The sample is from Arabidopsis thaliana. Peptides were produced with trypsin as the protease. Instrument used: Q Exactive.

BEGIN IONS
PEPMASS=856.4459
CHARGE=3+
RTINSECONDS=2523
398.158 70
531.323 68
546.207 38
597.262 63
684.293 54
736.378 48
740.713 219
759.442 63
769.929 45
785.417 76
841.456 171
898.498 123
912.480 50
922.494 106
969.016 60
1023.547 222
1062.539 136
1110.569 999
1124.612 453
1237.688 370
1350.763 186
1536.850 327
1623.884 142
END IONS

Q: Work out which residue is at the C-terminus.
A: R = arginine.

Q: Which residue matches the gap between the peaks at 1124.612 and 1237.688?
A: With a residue mass of 113.084, leucine or isoleucine (L/I) matches the gap of 113.076.

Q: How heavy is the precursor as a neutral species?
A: 2566.316 Da, which is the difference m/z − 1.00728 multiplied by 3.

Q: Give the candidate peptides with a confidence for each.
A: FSLPADNAQSWLLTTYLDKDIR
ID confidence: 0.99
Alternatives: none

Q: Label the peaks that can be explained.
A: 531.323 [y4], 597.262 [internal PADNAQ], 740.713 [y19³⁺], 759.442 [y6], 922.494 [y7], 969.016 [y16²⁺], 1023.547 [y8], 1110.569 [y19²⁺], 1124.612 [y9], 1237.688 [y10], 1350.763 [y11], 1536.850 [y12], 1623.884 [y13]